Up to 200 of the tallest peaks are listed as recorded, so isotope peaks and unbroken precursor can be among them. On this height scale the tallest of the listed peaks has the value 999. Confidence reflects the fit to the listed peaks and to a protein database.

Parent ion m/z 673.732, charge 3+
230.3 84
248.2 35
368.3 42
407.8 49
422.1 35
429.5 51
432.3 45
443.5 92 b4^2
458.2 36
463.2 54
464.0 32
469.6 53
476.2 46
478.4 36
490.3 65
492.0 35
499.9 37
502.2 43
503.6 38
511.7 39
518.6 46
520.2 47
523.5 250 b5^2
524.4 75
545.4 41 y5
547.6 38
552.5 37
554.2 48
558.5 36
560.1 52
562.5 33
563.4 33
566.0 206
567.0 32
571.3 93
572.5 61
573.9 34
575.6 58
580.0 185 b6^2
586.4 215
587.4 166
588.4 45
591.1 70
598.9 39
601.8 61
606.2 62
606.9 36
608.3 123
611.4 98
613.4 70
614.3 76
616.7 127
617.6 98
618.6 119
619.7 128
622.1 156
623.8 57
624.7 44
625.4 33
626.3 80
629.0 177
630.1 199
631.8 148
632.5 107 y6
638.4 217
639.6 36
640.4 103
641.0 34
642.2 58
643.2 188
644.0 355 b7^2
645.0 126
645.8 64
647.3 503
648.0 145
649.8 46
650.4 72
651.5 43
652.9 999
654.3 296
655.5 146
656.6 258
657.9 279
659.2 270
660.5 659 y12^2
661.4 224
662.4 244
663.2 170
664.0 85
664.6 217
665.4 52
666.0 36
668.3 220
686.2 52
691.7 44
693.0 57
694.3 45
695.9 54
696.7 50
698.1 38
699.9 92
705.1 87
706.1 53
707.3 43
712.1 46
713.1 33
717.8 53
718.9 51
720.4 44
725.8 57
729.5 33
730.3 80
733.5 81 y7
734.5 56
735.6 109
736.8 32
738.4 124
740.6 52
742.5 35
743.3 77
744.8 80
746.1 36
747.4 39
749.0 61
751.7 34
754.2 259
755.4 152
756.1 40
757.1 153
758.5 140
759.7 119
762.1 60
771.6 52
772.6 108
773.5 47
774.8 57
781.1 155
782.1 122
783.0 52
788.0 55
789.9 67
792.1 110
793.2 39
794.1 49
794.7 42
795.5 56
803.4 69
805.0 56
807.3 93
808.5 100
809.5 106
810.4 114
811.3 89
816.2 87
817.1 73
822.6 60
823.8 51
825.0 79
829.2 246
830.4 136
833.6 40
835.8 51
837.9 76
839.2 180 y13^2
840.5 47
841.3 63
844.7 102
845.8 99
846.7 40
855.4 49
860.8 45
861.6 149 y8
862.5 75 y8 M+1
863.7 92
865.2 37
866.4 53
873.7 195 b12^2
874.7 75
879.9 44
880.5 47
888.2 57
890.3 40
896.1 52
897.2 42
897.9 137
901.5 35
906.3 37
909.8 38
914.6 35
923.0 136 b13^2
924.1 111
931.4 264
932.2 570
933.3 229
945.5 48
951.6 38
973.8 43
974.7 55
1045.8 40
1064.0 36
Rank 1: (+229.16)-IK(+229.16)NAC(+57.02)LQTSSLAVR
Certainty: almost certain, 99%
Chemical formula: C81[13C]8H157N23[15N]2O25S
Matched intensity: 13%
Backbone bonds with an ion: 10 of 13
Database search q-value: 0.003
Taxon: Homo sapiens
Precursor neutral mass: 2018.174 Da

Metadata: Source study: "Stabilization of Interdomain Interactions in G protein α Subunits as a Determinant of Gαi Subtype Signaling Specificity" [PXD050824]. Sample: Homo sapiens. The proteins were cleaved with trypsin. Fragment spectra were generated by CID and measured on Orbitrap Fusion. MS2 resolution: low (0.5 m/z tolerance).